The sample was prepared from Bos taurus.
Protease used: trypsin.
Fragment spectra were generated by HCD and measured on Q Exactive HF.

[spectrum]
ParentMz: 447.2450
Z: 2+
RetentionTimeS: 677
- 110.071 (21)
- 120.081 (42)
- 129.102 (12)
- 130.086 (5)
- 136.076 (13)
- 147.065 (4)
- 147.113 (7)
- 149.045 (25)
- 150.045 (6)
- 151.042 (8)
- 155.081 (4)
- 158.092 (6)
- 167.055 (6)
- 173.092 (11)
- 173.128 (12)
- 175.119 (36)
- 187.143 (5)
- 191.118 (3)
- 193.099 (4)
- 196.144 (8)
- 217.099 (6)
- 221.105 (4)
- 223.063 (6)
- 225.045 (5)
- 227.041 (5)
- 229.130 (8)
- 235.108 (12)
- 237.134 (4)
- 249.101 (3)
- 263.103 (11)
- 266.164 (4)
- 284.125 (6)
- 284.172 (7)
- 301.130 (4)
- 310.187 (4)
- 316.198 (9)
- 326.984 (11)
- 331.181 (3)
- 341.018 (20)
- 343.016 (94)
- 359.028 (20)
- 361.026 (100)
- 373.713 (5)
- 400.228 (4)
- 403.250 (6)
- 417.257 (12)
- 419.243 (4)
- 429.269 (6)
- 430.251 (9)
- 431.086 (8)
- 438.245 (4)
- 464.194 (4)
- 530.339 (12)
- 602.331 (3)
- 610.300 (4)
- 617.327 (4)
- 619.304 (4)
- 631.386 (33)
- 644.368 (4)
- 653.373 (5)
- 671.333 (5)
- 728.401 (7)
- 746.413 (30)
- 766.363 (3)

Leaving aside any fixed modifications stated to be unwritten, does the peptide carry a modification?
No modifications to list.

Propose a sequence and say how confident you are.
FDTLNKR (prob. 98%)

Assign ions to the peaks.
* 120.081 = immonium F
* 158.092 = y1-NH3
* 175.119 = y1
* 235.108 = a2
* 263.103 = b2
* 316.198 = y5²⁺
* 373.713 = y6²⁺
* 400.228 = y3-NH3
* 417.257 = y3
* 438.245 = precursor-H2O²⁺
* 530.339 = y4
* 631.386 = y5
* 728.401 = y6-H2O
* 746.413 = y6

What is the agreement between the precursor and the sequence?
Theoretical m/z = 447.2456, thus error = -1.4 ppm.

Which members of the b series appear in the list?
b2.

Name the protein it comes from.
Protein S100-A12 (S100A12, P79105), residues 25 to 31.

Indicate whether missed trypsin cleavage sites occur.
No cut occurred after K6, so the count is 1.